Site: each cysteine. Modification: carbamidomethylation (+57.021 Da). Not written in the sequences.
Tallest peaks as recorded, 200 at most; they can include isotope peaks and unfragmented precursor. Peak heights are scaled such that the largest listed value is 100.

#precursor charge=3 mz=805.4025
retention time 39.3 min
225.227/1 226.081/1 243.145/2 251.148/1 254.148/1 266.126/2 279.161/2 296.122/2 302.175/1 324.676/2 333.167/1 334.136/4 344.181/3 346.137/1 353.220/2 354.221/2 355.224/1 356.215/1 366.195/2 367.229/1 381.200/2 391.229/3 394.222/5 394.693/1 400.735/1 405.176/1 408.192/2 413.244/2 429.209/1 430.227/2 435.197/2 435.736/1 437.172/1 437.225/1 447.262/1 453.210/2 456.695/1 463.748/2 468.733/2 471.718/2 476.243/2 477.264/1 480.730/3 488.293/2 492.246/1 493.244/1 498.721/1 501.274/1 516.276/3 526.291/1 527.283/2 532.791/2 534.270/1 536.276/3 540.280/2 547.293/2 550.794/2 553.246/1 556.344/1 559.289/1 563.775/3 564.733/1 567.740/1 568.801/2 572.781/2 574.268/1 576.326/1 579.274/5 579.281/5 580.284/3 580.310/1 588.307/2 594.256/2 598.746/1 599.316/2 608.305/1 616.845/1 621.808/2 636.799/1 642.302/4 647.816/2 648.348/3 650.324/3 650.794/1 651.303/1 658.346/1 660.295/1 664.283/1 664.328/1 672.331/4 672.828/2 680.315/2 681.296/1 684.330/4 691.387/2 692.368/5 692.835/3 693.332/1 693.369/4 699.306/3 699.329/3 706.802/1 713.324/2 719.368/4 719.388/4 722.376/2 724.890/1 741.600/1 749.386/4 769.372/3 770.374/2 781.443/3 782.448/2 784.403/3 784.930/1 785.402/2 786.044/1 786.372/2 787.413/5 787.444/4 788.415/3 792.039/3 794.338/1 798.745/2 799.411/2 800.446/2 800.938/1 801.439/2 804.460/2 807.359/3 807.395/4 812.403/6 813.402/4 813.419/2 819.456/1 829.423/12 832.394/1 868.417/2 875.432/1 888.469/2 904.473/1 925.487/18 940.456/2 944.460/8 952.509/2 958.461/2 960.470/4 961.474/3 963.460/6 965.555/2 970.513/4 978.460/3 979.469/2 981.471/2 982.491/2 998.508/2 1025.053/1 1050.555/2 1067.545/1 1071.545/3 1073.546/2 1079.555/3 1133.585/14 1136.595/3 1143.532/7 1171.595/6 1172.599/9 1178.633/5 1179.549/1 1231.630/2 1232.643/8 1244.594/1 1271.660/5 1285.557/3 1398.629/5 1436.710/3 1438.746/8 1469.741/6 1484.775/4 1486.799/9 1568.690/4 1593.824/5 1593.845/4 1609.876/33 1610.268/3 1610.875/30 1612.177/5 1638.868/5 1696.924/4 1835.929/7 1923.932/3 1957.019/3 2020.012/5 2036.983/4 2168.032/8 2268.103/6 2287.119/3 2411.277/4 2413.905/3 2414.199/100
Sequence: RLYNTASSSYVTLEHLSDMVK (near certain, 99%)
Calculated monoisotopic mass: 2413.1948 Da
Precursor error: -3.8 ppm
Cleavages seen: 12 of 20
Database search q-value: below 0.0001
From protein: Methyl-accepting chemotaxis protein (CCNA_00543, A0A0H3C4X3)
Species: Caulobacter vibrioides
Observed mass: 2413.186 Da
Order not fixed by the main ion series: R1-N4, S7-Y10, D18-V20
Ions assigned: 492.246 y4, 579.281 y5, 692.368 y6, 829.423 y7, 958.461 y8, 1071.545 y9, 536.276 y9^2, 1172.599 y10, 1271.660 y11, 547.293 b4, 648.348 b5, 324.676 b5^2, 719.388 b6, 1143.532 b10, 621.808 b11^2, 672.331 b12^2, 1835.929 b16, 2268.103 b20, 812.403 y7-17, 940.456 y8-18, 527.283 y9-18^2, 982.491 y18-18^2, 875.432 b8-18, 963.460 b9-17, 1438.746 b13-18, 784.403 b14-18^2, 2020.012 b18-18, 691.387 a6, 799.411 precursor-18^3, 2414.199 precursor, 344.181 internal TLE, 453.210 internal HLSD, 580.284 y5 13C, 672.828 b12^2 13C, 693.369 y6 13C, 813.402 y7-17 13C

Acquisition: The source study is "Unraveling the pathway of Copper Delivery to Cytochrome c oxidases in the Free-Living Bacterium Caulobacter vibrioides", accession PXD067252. The sample derives from Caulobacter vibrioides NA1000. The sample: strain: NA1000; material: whole cells. For digestion, trypsin was used. The instrument used was timsTOF Pro.